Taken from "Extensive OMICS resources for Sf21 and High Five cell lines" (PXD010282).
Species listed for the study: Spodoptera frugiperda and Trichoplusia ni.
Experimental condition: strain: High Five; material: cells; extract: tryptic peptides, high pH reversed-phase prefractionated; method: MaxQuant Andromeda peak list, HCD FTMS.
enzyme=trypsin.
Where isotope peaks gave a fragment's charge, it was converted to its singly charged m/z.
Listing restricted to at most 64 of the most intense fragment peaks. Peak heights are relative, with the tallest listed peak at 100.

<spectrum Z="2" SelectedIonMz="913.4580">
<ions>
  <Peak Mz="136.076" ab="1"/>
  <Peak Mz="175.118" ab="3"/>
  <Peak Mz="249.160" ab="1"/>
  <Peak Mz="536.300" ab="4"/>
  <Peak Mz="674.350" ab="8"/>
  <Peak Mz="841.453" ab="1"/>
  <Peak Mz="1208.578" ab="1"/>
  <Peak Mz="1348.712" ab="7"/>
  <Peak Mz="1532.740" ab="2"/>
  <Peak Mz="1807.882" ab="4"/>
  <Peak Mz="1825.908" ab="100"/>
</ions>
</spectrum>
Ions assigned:
175.118: y1
674.350: y5
536.300: y8++
1532.740: y12-NH3
249.160: a2
1825.908: prec
136.076: Imm-Y
Potential peptides:
* IYSDFEQIRQEIER (0.60)